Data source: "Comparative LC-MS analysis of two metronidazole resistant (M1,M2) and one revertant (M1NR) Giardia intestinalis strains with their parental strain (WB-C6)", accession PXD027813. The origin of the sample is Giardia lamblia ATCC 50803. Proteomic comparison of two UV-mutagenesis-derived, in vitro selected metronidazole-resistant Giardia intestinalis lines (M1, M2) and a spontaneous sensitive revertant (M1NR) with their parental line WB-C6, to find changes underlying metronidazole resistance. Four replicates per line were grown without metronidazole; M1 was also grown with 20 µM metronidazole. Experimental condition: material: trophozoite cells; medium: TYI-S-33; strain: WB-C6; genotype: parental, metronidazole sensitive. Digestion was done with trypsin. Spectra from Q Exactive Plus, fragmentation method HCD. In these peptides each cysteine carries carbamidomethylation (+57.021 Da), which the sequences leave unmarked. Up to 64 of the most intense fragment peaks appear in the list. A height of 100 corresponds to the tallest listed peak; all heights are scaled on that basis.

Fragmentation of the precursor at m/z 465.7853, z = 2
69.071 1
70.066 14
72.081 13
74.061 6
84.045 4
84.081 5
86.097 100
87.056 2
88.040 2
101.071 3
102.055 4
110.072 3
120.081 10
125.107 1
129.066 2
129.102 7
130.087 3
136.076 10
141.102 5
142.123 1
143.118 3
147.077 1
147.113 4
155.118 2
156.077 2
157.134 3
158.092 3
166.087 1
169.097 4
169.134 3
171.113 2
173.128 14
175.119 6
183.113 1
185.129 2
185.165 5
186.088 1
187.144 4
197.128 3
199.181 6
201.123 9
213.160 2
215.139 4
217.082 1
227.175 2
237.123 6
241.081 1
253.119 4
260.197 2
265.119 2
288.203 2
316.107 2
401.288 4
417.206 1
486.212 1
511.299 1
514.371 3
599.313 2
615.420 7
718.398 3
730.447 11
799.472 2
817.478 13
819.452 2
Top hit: LSDTLIIR
P(correct): 99%
Precursor mass error: +1.6 ppm
Explained intensity: 58%
Bond coverage: 7 of 7
Protein: ABC transporter family protein (GL50803_0087446, A8BCB4)
Residues: 621-628
Organism: Giardia intestinalis
Neutral mass: 929.556 Da
Explained peaks:
69.071 1 n/a
70.066 14 n/a
72.081 13 n/a
74.061 6 imm T
84.045 4 n/a
84.081 5 n/a
86.097 100 imm L/I
87.056 2 n/a
88.040 2 imm D
101.071 3 n/a
102.055 4 n/a
110.072 3 n/a
120.081 10 n/a
125.107 1 n/a
129.066 2 n/a
129.102 7 n/a
130.087 3 n/a
136.076 10 n/a
141.102 5 n/a
142.123 1 n/a
143.118 3 n/a
147.077 1 n/a
147.113 4 n/a
155.118 2 n/a
156.077 2 n/a
157.134 3 n/a
158.092 3 y1-NH3
166.087 1 n/a
169.097 4 n/a
169.134 3 n/a
171.113 2 n/a
173.128 14 a2
175.119 6 y1
183.113 1 b2-H2O
185.129 2 n/a
185.165 5 n/a
186.088 1 n/a
187.144 4 TL-CO internal
197.128 3 TL-H2O internal
199.181 6 LI-CO internal
201.123 9 b2
213.160 2 n/a
215.139 4 TL internal
217.082 1 DT internal
227.175 2 LI internal
237.123 6 n/a
241.081 1 n/a
253.119 4 n/a
260.197 2 n/a
265.119 2 n/a
288.203 2 y2
316.107 2 n/a
401.288 4 y3
417.206 1 n/a
486.212 1 n/a
511.299 1 n/a
514.371 3 y4
599.313 2 n/a
615.420 7 y5
718.398 3 n/a
730.447 11 y6
799.472 2 y7-H2O
817.478 13 y7
819.452 2 n/a